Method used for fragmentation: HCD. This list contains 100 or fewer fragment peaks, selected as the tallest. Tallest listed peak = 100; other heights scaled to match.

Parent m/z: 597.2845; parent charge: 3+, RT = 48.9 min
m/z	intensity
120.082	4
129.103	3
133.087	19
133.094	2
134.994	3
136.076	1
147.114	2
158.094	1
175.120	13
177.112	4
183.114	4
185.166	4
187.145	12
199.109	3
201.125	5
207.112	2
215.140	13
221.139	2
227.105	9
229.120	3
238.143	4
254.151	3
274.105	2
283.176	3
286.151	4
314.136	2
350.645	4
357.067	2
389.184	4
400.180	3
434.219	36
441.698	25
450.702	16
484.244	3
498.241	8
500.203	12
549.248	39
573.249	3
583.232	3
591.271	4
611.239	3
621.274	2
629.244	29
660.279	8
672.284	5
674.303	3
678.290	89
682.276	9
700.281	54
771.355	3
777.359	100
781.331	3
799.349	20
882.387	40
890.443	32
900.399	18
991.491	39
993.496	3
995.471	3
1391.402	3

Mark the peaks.
158.094 y1-NH3, 175.120 y1, 183.114 int(VT-H2O), 187.145 int(TL-CO), 199.109 a2, 201.125 int(VT), 215.140 int(TL), 227.105 b2, 229.120 int(VE), 274.105 int(ESG), 286.151 y2-NH3, 314.136 b3, 389.184 y6²⁺, 434.219 y3, 500.203 b5, 549.248 y4, 611.239 b6-H2O, 629.244 b6, 660.279 y5-H2O, 672.284 a7, 678.290 y5, 682.276 b7-H2O, 700.281 b7, 771.355 a8, 777.359 y6, 799.349 b8, 882.387 b9-H2O, 890.443 y7, 900.399 b9, 991.491 y8, 995.471 b10-H2O

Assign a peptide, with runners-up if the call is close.
PESGEEAVTLVEDMQR
Chance of being right: 0.99
Next best: nothing close

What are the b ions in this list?
b2, b3, b5, b6, b7, b8 and b9.

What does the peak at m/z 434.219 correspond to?
m/z 434.219 is y3: the last 3 residues (MQR), charge 1+.

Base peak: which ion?
m/z 777.359 is identified as y6, representing the last 6 residues (VEDMQR), charge 1+.

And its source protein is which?
Zinc finger protein 263 (ZNF263, O14978), residues 106 to 121.